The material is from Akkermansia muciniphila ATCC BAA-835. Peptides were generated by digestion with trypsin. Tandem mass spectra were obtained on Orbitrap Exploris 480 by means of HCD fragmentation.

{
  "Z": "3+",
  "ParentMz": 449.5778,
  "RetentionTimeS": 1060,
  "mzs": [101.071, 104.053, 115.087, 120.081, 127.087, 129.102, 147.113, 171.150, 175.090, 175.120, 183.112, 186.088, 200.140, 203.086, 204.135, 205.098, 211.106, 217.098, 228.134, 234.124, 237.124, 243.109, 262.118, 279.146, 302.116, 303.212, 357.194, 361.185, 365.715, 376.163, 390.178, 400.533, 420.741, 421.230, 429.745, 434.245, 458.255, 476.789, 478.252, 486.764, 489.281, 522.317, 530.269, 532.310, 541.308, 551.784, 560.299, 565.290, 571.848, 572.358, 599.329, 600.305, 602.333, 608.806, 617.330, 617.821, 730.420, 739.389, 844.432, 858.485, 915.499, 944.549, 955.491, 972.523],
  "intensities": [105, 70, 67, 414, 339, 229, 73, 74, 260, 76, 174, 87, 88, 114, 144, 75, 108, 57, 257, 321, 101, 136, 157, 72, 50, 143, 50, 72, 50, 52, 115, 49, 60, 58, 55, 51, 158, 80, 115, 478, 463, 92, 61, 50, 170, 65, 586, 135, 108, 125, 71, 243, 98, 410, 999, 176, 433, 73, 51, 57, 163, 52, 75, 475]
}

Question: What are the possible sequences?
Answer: INFGGQIQGERK 99%

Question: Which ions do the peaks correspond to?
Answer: imm Q 101.071; imm F 120.081; y1-H2O 129.102; y1 147.113; internal-GQ 186.088; a2 200.140; internal-FG 205.098; b2-NH3 211.106; b2 228.134; internal-NF-CO 234.124; internal-GGQ 243.109; internal-NF 262.118; y2 303.212; b3-H2O 357.194; y6 2+ 365.715; internal-NFGG 376.163; internal-FGGQ 390.178; y7-H2O 2+ 420.741; y7-NH3 2+ 421.230; y7 2+ 429.745; y8 2+ 458.255; y9-NH3 2+ 478.252; y9 2+ 486.764; y4 489.281; y10-NH3 2+ 551.784; y10 2+ 560.299; y5-H2O 599.329; y5-NH3 600.305; y11-NH3 2+ 608.806; y6 730.420; y7 858.485; y8 915.499; y9-NH3 955.491; y9 972.523

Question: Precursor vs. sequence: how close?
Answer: Calc. m/z 449.5774, error +1.0 ppm.

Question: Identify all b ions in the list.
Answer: b2.